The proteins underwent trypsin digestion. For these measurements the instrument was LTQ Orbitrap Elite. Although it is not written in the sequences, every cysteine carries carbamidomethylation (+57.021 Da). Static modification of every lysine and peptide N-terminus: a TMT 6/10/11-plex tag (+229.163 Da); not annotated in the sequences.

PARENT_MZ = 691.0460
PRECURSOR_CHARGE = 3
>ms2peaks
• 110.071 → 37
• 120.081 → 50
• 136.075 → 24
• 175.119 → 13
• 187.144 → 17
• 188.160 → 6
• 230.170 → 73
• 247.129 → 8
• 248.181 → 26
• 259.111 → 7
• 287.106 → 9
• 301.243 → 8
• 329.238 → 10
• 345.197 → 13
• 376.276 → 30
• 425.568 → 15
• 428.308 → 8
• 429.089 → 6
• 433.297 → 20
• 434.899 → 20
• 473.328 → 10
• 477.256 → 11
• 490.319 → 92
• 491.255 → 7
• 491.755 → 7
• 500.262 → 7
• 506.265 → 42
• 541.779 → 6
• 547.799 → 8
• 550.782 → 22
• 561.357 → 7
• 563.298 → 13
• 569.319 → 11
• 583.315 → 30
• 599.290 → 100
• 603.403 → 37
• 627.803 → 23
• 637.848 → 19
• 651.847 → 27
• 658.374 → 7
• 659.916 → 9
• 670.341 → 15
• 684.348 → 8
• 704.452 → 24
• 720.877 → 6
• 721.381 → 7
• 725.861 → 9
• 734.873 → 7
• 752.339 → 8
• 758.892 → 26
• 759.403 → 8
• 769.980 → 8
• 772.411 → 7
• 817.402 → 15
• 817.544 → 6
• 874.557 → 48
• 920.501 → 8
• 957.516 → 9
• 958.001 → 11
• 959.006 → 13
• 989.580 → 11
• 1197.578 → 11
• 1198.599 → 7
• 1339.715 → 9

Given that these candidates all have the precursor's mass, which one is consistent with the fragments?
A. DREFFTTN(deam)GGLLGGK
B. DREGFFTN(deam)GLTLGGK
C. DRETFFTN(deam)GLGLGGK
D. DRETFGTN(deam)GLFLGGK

Answer: B

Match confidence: near certain
Explained peaks:
- 376.28: y1 +K
- 433.30: y2 +G
- 490.32: y3 +G
- 603.40: y4 +L
- 704.45: y5 +T
- 817.54: y6 +L
- 874.56: y7 +G
- 989.58: y8 +N(deam)
- 345.20: b1 +D
- 491.26: b6(2+)
- 541.78: b7(2+) +T
- 1197.58: b8 +N(deam)
- 599.29: b8(2+)
- 627.80: b9(2+) +G
- 684.35: b10(2+) +L
- 734.87: b11(2+) +T
- 670.34: b4-NH3
- 817.40: b5-NH3
- 725.86: b11-H2O(2+)
- 120.08: immonium F
- 230.17: intact tag
- 491.76: b6(2+)+i